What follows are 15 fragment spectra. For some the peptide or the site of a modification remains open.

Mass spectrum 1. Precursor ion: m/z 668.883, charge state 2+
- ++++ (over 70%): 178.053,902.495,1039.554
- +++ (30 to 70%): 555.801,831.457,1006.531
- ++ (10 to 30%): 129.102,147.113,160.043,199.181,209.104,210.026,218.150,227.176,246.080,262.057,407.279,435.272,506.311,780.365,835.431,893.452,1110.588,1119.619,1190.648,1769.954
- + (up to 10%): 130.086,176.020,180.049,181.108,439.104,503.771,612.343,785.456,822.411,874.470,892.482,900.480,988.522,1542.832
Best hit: LIAHAGS[+27.9949]LTNLAK
Posterior probability: 50%
Could also be: LIAHAGSLT[+27.9949]NLAK, probability 40%
Too few site-determining ions to place the modification firmly.
Matched peaks, assuming the first:
902.495: y9
1039.554: y10
831.457: y8
555.801: y11^2
1006.531: b10
209.104: int(AH)
199.181: a2
1110.588: y11
227.176: b2
147.113: y1
218.150: y2
506.311: b5
407.279: a4
435.272: b4
1119.619: b11
129.102: y1-H2O
1190.648: b12
874.470: b9-H2O
612.343: y12^2
181.108: int(AH-CO)
892.482: b9
130.086: y1-NH3
503.771: b10^2
988.522: b10-H2O

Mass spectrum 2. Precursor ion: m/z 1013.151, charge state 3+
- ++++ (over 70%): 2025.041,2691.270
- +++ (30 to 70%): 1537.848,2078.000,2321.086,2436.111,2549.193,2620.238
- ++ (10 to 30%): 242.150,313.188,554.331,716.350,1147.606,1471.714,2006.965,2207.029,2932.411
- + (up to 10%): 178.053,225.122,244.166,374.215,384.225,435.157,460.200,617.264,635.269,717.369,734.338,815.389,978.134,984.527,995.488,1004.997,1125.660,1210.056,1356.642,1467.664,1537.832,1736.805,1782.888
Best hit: LQAALDNE[+57.0215]AGGRPAMEPGNGSLDLGGDAAGR
Posterior probability: 15%
Could also be: LQAALDNEAGGRPAME[+57.0215]PGNGSLDLGGDAAGR, probability 10%; LQAALD[+57.0215]NEAGGRPAMEPGNGSLDLGGDAAGR, probability 5%
Too few site-determining ions to place the modification firmly.
Matched peaks, assuming the first:
2549.193: b26
2006.965: b20
242.150: b2
313.188: b3
2207.029: b22
1356.642: y15
374.215: y4
734.338: y16-H2O^2
384.225: b4
1467.664: y16-H2O
225.122: b2-NH3

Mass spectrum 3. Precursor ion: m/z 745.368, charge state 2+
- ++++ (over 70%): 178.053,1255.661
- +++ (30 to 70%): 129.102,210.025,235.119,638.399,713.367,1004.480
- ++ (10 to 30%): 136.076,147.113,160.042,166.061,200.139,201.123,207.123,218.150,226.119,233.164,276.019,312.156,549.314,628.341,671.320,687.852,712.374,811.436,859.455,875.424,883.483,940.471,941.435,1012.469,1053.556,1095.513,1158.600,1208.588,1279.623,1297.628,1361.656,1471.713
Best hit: KS[+27.9949]EIEYYAM[+15.9949]LAK
Posterior probability: 90%
Could also be: nothing close
Matched peaks:
713.367: prec-CH4SO^2
129.102: y1-H2O
1004.480: y8
147.113: y1
1208.588: b10-CH4SO
218.150: y2
1361.656: y11
549.314: y5
136.076: imm Y
875.424: y7
1012.469: b8
201.123: y2-NH3
941.435: b7
811.436: y7-CH4SO
226.119: b2-H2O
712.374: y6
200.139: y2-H2O
1279.623: b11-CH4SO

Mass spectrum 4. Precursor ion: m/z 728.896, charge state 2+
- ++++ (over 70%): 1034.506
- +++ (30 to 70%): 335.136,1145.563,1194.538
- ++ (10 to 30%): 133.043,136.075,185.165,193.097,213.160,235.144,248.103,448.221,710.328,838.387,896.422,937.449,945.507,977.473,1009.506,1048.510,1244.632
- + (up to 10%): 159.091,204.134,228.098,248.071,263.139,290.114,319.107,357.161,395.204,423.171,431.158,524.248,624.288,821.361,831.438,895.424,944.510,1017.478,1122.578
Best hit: LVVPASQC[+57.0215]GS[+27.9949]LIGK
Posterior probability: 20%
Could also be: LVVPAS[+27.9949]QC[+57.0215]GSLIGK, probability 20%
Too few site-determining ions to place the modification firmly.
Matched peaks, assuming the first:
1145.563: y11
213.160: b2
185.165: a2
133.043: imm C(cam)
1244.632: y12
977.473: y9
1048.510: y10
204.134: y2

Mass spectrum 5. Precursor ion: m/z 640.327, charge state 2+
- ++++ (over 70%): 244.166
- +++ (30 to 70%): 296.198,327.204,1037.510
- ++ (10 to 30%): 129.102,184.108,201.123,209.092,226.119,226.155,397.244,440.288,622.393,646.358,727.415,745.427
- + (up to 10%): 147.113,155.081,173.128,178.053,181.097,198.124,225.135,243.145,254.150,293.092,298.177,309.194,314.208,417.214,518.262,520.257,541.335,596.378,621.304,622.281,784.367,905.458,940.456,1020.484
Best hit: NKPGVYTKVC[+57.0215]N
Posterior probability: 99%
Could also be: nothing close
Matched peaks:
1037.510: y9
226.119: b2-NH3
646.358: int(PGVYTK)
784.367: y6
1020.484: y9-NH3
940.456: y8
254.150: int(PGV)
621.304: y5
243.145: b2
293.092: y2
520.257: y4
225.135: b2-H2O
518.262: int(PGVYT)
417.214: int(PGVY)

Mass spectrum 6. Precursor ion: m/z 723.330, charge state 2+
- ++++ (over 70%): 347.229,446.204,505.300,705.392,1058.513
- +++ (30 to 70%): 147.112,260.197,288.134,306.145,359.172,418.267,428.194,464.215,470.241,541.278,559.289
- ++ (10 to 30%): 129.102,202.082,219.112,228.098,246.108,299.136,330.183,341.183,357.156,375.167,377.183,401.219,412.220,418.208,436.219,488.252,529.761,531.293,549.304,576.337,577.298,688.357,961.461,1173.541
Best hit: SGGADPS[+27.9949]LQQGEGSK
Posterior probability: 20%
Could also be: SGGADPSLQQGEGS[+27.9949]K, probability 20%
Too few site-determining ions to place the modification firmly.
Matched peaks, assuming the first:
1058.513: y10
147.112: y1
529.761: y10^2
202.082: b3
1173.541: y11
961.461: y9
129.102: y1-H2O

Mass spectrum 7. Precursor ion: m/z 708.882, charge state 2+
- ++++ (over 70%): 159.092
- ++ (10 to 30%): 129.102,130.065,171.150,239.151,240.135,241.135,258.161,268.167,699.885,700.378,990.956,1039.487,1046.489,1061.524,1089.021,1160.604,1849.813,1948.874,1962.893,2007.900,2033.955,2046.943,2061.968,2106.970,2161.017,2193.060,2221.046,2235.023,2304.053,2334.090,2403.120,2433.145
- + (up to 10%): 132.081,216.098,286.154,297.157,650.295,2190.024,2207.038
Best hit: QKVDS[+27.9949]LLESLEK
Posterior probability: 20%
Could also be: QKVDSLLES[+27.9949]LEK, probability 20%
Too few site-determining ions to place the modification firmly.
Matched peaks, assuming the first:
1061.524: y9
699.885: prec-H2O^2
1160.604: y10
240.135: b2-NH3
129.102: y1-H2O
239.151: b2-H2O
700.378: prec-NH3^2

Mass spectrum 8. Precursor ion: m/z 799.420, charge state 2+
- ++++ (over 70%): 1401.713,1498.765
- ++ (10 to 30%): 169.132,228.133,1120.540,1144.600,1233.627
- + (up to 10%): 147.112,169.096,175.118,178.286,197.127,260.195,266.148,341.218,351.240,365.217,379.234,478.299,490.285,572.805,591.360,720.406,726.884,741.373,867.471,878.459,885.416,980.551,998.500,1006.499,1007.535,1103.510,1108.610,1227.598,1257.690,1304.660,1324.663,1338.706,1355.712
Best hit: VPPAINQFT[+27.9949]QALDR
Posterior probability: 85%
Could also be: nothing close
Matched peaks:
1498.765: y13
1401.713: y12
1120.540: y9
228.133: int(IN)
169.132: a2
1233.627: y10
197.127: b2
175.118: y1
1006.499: y8
1304.660: y11
720.406: b7
169.096: int(PA)
379.234: int(PPAI)
741.373: y13-NH3^2
266.148: int(PPA)
867.471: b8
478.299: b5
1103.510: y9-NH3
365.217: b4

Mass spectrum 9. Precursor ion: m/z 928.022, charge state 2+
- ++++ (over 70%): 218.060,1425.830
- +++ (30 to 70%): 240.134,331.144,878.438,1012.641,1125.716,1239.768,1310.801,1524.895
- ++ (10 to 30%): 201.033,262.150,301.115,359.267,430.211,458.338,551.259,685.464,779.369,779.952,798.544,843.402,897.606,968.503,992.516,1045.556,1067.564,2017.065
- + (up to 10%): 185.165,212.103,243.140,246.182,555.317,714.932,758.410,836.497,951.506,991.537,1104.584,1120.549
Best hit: GC[+57.0215]IVDANLS[+27.9949]VLNLVIVK
Posterior probability: 90%
Could also be: nothing close
Matched peaks:
218.060: b2
1425.830: y13
1012.641: y9
331.144: b3
1239.768: y11
1524.895: y14
1125.716: y10
1310.801: y12
798.544: y7
359.267: y3
685.464: y6
458.338: y4
430.211: b4
301.115: int(DAN)
843.402: b8
897.606: y8
246.182: y2

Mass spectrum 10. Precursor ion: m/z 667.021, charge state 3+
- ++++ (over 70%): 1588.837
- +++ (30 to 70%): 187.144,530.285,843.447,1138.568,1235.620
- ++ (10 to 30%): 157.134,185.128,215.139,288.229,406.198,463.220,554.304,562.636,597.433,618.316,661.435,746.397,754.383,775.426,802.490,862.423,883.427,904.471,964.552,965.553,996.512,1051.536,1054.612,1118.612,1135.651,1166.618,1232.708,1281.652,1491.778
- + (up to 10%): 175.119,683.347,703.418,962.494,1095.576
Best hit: AIEPPPLDAVIEAEHT[+27.9949]LR
Posterior probability: 85%
Could also be: nothing close
Matched peaks:
1588.837: y14
843.447: y15^2
157.134: a2
996.512: y8
883.427: y7
1491.778: y13
1166.618: y10
746.397: y13^2
185.128: b2
754.383: y6
1281.652: y11
562.636: y15^3
904.471: b9
554.304: y4
1095.576: y9
175.119: y1
683.347: y5

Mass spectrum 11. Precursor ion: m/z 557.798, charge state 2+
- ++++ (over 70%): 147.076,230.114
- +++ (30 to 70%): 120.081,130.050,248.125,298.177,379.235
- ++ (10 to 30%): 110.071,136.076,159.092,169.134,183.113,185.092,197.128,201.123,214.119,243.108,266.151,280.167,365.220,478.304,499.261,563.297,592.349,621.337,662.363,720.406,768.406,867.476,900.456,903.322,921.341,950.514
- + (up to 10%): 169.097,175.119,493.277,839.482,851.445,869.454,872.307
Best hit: VPPAINQFTQ
Posterior probability: 99%
Could also be: nothing close
Matched peaks:
230.114: y2-H2O
147.076: y1
248.125: y2
120.081: imm F
130.050: y1-NH3
379.235: int(PPAI)
720.406: b7
169.134: a2
197.128: b2
867.476: b8
621.337: int(PPAINQ)
478.304: b5
266.151: int(PPA)
900.456: y8-H2O
365.220: b4
950.514: b9-H2O
243.108: int(NQ)
592.349: b6
493.277: int(PPAIN)
839.482: a8
169.097: int(PA)

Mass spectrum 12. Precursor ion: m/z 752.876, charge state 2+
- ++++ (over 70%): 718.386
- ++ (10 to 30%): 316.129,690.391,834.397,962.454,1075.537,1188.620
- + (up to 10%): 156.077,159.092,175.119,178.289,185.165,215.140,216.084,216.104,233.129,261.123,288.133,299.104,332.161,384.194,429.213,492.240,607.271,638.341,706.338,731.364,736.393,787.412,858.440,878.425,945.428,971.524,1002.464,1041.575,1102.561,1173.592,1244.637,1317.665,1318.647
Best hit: PYAAMLAAQDVAQR
Posterior probability: 90%
Could also be: nothing close
Matched peaks:
971.524: y9
1102.561: y10
858.440: y8
233.129: a2
1244.637: y12
175.119: y1
332.161: b3
261.123: b2
1173.592: y11
787.412: y7

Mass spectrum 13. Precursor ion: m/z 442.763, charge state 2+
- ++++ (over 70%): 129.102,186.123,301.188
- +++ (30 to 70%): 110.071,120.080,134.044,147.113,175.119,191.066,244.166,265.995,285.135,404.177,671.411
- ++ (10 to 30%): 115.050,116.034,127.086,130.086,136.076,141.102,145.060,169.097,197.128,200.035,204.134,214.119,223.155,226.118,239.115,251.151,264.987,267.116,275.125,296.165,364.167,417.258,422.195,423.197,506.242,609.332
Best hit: DLNIKGPK
Posterior probability: 20%
Could also be: DLNLKGPK, probability 20%
The I/L forms fit the peaks equally well.
Matched peaks, assuming the first:
129.102: y1-H2O
301.188: y3
147.113: y1
244.166: y2
130.086: y1-NH3

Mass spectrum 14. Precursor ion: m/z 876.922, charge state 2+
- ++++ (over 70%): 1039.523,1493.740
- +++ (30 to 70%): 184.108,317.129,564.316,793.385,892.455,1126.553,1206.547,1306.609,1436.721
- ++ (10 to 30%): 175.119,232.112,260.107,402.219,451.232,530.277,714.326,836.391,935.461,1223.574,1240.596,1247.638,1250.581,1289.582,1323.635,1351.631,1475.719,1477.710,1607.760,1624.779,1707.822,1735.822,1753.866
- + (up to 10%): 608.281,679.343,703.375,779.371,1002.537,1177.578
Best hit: ATGIM[+15.9949]HSFVNDIFER
Posterior probability: 75%
Could also be: nothing close
Matched peaks:
1039.523: y8
564.316: y4
1126.553: y9
892.455: y7
793.385: y6
175.119: y1
714.326: b7
451.232: y3
679.343: y5

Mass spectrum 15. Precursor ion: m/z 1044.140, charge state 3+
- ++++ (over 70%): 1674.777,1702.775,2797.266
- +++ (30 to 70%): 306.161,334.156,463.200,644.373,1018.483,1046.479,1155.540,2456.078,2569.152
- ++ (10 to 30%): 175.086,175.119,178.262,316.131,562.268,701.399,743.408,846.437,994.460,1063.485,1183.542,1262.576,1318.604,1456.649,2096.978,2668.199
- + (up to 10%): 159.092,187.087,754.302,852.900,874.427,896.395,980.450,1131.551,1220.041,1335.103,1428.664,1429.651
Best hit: FWEVIS[+27.9949]DEHGIDPTGTYHGDSDLQLDR
Posterior probability: 35%
Could also be: FWEVISDEHGIDPTGT[+27.9949]YHGDSDLQLDR, probability 25%; FWEVISDEHGIDPT[+27.9949]GTYHGDSDLQLDR, probability 20%
Too few site-determining ions to place the modification firmly.
Matched peaks, assuming the first:
1674.777: y15
2797.266: y25
2456.078: y22
463.200: b3
334.156: b2
2569.152: y23
1018.483: y9
1155.540: y10
306.161: a2
644.373: y5
175.119: y1
562.268: b4
1318.604: y11
2096.978: y19
316.131: int(WE)
846.437: y7
2668.199: y24
1456.649: b12
159.092: imm W
1220.041: y22-NH3^2
980.450: y18^2

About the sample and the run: The sample was sourced from Mus musculus. Mouse spermatogonial stem cells were differentiated in vitro for 48 h by co-culture with testicular somatic cells, and lysates were used for pull-down with biotinylated histone H3 peptides. Unmodified H3, H3K9me2 and H3S10ph peptide baits (three replicates each) were compared to identify modification-specific binding proteins. Proteolysis was carried out with trypsin. Which instrument? Orbitrap Fusion Lumos. Note that fragments of known charge are reported as if singly charged.